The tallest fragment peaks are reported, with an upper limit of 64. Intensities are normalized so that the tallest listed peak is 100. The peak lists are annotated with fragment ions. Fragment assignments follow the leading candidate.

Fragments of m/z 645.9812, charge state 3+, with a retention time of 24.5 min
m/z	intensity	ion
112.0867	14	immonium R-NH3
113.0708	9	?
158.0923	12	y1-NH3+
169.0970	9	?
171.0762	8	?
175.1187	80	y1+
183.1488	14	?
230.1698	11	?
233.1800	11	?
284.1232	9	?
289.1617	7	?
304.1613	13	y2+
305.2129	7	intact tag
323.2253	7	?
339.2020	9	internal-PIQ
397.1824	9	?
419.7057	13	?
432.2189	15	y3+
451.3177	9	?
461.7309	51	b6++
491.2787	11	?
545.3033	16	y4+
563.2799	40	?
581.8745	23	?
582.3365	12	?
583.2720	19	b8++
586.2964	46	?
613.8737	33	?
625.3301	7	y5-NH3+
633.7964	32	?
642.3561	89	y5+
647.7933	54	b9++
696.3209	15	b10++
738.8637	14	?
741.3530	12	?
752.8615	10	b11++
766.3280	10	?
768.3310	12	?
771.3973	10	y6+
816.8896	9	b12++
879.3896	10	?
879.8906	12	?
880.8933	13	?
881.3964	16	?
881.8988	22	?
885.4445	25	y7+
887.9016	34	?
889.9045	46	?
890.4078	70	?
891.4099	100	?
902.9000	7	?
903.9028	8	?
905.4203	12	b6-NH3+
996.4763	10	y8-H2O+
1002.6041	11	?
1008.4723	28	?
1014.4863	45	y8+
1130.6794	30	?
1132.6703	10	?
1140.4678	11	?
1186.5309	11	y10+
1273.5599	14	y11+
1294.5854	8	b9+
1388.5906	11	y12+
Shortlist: {"[TMTpro]-SRDSGDENEPIQER": "secure"}
PTMs: a TMTpro tag on the N-terminus | Formula: C71[13C]7H127N23[15N]2O32 | Bond coverage: 11 of 13 | Protein's organism: Homo sapiens | Measured neutral mass: 1934.922 Da | Residues the ladder does not order: S1-R2, G5-D6

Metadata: Source species: Homo sapiens. Peptides were generated by digestion with trypsin. Precursors were fragmented using HCD; instrument: Orbitrap Exploris 480.